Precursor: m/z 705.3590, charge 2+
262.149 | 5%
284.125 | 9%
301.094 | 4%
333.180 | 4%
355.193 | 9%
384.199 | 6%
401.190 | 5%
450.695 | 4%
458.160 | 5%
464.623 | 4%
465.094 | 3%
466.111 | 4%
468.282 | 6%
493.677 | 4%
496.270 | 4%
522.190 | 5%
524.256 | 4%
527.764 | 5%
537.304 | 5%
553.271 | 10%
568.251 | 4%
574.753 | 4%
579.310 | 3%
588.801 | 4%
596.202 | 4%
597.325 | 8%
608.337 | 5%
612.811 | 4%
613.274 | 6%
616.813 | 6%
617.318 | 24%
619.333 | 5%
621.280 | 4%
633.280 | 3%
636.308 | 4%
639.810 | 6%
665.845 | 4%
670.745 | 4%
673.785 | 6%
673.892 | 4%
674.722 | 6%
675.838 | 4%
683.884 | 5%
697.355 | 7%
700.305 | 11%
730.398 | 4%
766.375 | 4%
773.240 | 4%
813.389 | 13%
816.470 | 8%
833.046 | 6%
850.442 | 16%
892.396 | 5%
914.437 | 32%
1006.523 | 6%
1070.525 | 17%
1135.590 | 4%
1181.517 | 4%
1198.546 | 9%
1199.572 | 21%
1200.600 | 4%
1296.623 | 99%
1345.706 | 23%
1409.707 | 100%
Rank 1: LPEGVTIM[Oxidation]YQSR
Confidence: 0.99
PTMs: oxidation on M8 | Calculated monoisotopic mass: 1408.7021 Da | Mass error: +1.0 ppm | Explained intensity: 59% | Backbone bonds with an ion: 8 of 11 | Neutral mass: 1408.703 Da | Order not shown by the fragments: G4-V5, Y9-Q10, S11-R12
Fragment assignments: 262.149 -> y2; 284.125 -> internal PEG; 468.282 -> a5; 496.270 -> b5; 553.271 -> y4; 579.310 -> b6-H2O; 597.325 -> b6; 636.308 -> y5-CH4SO; 639.810 -> y11-H2O^2+; 700.305 -> y5; 813.389 -> y6; 850.442 -> y7-CH4SO; 914.437 -> y7; 1006.523 -> y9-CH4SO; 1070.525 -> y9; 1199.572 -> y10; 1296.623 -> y11; 1409.707 -> prec

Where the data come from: Proteins were digested with trypsin. The data come from timsTOF Pro.